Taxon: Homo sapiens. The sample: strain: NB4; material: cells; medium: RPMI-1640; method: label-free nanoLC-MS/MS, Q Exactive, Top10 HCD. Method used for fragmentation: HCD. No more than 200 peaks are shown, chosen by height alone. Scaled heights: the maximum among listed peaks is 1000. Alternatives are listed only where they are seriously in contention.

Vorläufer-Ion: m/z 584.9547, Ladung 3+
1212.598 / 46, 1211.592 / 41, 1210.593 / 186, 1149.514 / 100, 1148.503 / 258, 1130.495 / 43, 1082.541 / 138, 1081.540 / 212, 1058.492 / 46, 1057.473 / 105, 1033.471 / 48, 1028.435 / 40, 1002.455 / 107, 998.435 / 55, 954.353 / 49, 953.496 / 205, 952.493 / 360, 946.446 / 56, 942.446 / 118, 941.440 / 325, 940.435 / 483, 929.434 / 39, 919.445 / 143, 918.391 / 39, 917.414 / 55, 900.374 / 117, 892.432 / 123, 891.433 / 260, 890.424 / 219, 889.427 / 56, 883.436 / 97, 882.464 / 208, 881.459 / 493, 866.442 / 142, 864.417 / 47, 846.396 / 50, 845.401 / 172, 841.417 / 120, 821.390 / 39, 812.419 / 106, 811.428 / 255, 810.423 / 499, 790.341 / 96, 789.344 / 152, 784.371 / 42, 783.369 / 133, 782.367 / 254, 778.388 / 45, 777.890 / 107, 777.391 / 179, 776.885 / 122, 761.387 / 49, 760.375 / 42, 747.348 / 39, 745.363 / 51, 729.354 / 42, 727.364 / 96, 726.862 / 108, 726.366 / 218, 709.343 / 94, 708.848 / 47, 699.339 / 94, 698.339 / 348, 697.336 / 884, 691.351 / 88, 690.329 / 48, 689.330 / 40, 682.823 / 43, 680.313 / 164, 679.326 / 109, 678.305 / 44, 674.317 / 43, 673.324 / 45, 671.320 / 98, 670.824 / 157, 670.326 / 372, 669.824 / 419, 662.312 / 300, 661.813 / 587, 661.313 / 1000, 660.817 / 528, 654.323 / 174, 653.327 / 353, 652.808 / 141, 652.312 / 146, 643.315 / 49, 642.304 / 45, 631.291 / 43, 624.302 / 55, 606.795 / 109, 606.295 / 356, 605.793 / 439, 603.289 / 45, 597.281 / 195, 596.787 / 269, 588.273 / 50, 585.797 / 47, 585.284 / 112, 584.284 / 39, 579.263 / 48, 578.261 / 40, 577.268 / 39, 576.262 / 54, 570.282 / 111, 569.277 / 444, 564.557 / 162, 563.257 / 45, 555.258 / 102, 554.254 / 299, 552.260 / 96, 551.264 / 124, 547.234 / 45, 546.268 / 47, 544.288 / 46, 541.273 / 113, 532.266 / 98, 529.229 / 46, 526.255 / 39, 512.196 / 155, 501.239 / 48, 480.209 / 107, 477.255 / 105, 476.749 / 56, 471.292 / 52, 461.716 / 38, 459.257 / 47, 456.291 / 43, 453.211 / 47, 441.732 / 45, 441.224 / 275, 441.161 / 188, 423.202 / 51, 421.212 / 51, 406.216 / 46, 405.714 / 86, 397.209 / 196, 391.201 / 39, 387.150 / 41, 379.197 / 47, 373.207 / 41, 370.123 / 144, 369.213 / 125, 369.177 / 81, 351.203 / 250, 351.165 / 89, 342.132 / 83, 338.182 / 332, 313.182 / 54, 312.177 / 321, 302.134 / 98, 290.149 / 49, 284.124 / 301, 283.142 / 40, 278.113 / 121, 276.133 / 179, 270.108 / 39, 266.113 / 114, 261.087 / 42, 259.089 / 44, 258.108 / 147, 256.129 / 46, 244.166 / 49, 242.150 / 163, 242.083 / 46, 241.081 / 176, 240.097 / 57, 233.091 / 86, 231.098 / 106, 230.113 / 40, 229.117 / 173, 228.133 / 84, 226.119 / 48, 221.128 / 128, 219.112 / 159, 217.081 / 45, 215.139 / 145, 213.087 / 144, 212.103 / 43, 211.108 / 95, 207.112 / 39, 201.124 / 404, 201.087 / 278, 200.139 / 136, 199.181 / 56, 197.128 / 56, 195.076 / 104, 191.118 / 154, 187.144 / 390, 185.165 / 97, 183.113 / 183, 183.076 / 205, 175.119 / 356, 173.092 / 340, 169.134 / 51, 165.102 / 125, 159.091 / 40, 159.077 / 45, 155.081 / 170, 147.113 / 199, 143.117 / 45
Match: EATLQEEAAIQQEHR - 99%
Mods: none | Molecular formula: C72H117N23O28 | Calculated mass: 1751.8438 Da | Error: -0.9 ppm | Intensity explained: 50% | Observed mass: 1751.842 Da | Stretches of unproven order: E1-A2
Fragment ions: y(1) 175.12 | y(2) 312.18 | y(3) 441.22 | y(4) 569.28 | y(5) 697.34 | y(6) 810.42 | y(6)^2 405.71 | y(7) 881.46 | y(8) 952.49 | y(8)^2 476.75 | y(9) 1081.54 | y(9)^2 541.27 | y(10)^2 605.79 | y(11)^2 669.82 | y(12)^2 726.37 | y(13)^2 776.89 | b(2) 201.09 | b(3) 302.13 | y(4)-H2O 551.26 | y(5)-H2O 679.33 | y(5)-NH3 680.31 | y(9)-H2O^2 532.27 | y(10)-H2O^2 596.79 | y(11)-H2O^2 660.82 | y(11)-NH3^2 661.31 | b(2)-H2O 183.08 | b(3)-H2O 284.12 | b(4)-H2O 397.21 | b(5)-NH3 526.26 | a(2) 173.09 | int. TL-CO 187.14 | int. TL-H2O 197.13 | int. TL 215.14 | int. QE-CO 230.11 | int. QE-H2O 240.10 | int. LQ 242.15 | int. QE 258.11 | int. QEE 387.15 | y(2) M+1 313.18 | y(6)^2 M+1 406.22 | y(4) M+1 570.28 | y(10)^2 M+1 606.30 | y(10)^2 M+2 606.80 | y(11)-NH3^2 M+1 661.81 | y(11)-NH3^2 M+2 662.31 | y(11)^2 M+1 670.33 | y(11)^2 M+2 670.82 | y(11)^2 M+3 671.32 | y(5) M+1 698.34 | y(5) M+2 699.34 | y(12)^2 M+1 726.86 | y(12)^2 M+2 727.36 | y(13)^2 M+1 777.39 | y(13)^2 M+2 777.89 | y(13)^2 M+3 778.39 | y(6) M+1 811.43 | y(7) M+1 882.46 | y(8) M+1 953.50 | y(9) M+1 1082.54